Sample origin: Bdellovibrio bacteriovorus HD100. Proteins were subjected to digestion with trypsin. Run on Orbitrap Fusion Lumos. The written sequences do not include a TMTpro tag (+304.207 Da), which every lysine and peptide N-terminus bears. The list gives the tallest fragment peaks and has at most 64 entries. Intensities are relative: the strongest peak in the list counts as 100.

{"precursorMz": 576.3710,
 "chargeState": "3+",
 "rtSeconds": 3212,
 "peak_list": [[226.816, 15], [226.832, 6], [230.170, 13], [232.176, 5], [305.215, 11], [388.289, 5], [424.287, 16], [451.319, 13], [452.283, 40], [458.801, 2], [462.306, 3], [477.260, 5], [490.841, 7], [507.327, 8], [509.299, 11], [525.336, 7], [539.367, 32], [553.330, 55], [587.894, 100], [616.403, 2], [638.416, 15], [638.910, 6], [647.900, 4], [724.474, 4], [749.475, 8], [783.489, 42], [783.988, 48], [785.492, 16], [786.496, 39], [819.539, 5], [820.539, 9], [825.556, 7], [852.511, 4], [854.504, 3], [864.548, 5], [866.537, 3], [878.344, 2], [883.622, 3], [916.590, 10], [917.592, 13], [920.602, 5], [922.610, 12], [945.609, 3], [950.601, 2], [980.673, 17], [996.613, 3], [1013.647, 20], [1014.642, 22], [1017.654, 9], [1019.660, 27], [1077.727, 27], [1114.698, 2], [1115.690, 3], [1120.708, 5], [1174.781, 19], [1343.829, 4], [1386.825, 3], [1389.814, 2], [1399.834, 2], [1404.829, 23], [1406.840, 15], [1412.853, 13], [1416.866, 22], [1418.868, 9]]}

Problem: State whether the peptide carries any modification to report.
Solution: No, none.

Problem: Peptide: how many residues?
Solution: Number of residues: 7.

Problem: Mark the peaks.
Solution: 587.89: y5²⁺; 553.33: b2; 452.28: b1; 539.37: y4²⁺; 1077.73: y4; 1174.78: y5; 980.67: y3; 424.29: a1; 638.42: y6²⁺; 451.32: y1; 305.22: whole tag; 490.84: y3²⁺; 525.34: a2; 883.62: y2

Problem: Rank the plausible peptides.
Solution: FTPPPKK
Match probability: 99%
Other contenders: none

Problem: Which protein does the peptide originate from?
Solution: Chemotaxis protein (Bd0663, Q6MQ24), residues 515 to 521.

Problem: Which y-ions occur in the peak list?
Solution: y1, y2, y3, y4, y5 and y6.

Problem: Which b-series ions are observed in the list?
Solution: b1 and b2.